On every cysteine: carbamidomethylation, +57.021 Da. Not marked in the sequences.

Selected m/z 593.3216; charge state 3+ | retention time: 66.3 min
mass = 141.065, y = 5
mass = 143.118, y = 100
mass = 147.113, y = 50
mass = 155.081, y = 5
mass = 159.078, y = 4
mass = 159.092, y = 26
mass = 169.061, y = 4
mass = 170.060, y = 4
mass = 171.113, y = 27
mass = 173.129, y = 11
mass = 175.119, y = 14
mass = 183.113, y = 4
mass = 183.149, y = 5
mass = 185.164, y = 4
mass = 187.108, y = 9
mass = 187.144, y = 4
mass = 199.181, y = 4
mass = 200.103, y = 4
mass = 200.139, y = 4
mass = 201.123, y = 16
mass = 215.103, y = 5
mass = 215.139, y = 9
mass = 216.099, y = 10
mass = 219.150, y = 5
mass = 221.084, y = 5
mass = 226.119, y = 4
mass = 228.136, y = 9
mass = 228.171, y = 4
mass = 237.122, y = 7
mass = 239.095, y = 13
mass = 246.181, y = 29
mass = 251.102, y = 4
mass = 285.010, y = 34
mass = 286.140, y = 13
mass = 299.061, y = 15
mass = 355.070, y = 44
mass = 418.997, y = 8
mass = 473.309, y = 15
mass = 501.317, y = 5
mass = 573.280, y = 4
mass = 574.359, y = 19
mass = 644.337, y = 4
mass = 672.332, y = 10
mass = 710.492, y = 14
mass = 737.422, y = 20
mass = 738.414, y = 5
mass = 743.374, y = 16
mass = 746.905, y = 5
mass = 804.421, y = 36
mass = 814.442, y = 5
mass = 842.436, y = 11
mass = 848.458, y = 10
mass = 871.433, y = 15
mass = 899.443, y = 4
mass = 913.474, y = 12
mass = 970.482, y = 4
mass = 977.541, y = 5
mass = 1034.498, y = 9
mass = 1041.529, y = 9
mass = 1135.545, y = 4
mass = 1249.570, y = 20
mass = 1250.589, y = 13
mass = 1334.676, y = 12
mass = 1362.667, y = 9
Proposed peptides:
- AVDVDRSVAQYTGGIVK, probability 99%
Monoisotopic mass: 1776.9370 Da; Mass error: +3.3 ppm; Share of listed intensity explained: 55%; Backbone bonds with an ion: 11 of 16; Source protein: Mitochondrial-processing peptidase subunit alpha (PMPCA, A0A9L0SL90); Position in protein: 283-299; Residues the ladder does not order: A1-V2, V4-S7, G14-I15
Ions assigned: 141.065 (int. TG-H2O), 143.118 (a2), 147.113 (y1), 159.078 (int. TG), 171.113 (b2), 187.108 (int. SV), 200.103 (int. AQ), 215.103 (int. VD), 216.099 (int. TGG), 228.136 (int. GGI), 228.171 (y2-H2O), 246.181 (y2), 286.140 (b3), 473.309 (y5), 574.359 (y6), 737.422 (y7), 743.374 (b7), 746.905 (y14^2), 804.421 (y15^2), 814.442 (a8), 842.436 (b8), 848.458 (y8-NH3), 913.474 (b9), 1041.529 (b10), 1334.676 (a13), 1362.667 (b13)

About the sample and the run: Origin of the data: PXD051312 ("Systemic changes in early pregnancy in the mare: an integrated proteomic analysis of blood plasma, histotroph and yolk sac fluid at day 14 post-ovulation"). This sample is of Equus caballus origin. Protease: trypsin. Note that fragmentation was by HCD.